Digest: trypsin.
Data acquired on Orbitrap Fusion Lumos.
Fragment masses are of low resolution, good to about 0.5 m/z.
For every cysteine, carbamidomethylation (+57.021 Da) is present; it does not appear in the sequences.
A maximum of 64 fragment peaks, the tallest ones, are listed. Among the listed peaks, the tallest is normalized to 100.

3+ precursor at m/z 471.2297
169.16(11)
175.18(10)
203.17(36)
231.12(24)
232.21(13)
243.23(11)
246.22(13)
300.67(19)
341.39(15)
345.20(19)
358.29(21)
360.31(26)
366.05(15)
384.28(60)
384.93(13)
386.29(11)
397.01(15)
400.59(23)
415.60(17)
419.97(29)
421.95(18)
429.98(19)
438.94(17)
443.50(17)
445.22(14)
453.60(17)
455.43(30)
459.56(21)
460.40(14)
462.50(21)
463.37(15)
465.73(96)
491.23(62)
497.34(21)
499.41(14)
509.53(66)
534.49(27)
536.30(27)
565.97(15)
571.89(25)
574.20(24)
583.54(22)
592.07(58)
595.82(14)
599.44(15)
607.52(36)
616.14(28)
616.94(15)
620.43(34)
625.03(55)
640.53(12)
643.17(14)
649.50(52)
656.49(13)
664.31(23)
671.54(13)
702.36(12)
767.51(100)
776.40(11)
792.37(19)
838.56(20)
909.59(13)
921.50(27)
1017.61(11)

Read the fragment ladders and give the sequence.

In neutral form, the 3+ precursor at m/z 471.2297 has a mass of 1410.667 Da.

The y ions, taken from the C-terminus, build up from water plus a proton (19.018):
y1 175.18: +156.16 = R
y2 232.21: +57.03 = G
y3 360.31: +128.10 = K/Q
y4 491.23: +130.92 = M
y5 620.43: +129.20 = E
End of the y ladder to MH+: 791.24 = an unassigned stretch

b series, read from the N-terminus, starting from a proton (1.007):
b? 536.30: +535.29 = an unassigned stretch
b? 664.31: +128.01 = K/Q
b? 792.37: +128.06 = K/Q
b? 921.50: +129.13 = E

Sequence with mass gaps: <535.29>(K/Q)(K/Q)EM(K/Q)GR.

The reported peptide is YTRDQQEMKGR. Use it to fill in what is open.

- YTRD: calculated 535.239, observed 535.29
Whole peptide: calculated 1410.667 Da, measured 1410.667.

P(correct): 0.99
Identified fragments: 491.23 y4, 625.03 y10(2+), 620.43 y5, 921.50 b7, 536.30 b4, 360.31 y3, 664.31 b5, 792.37 b6, 438.94 y7(2+), 397.01 b6(2+), 232.21 y2, 246.22 y4(2+), 175.18 y1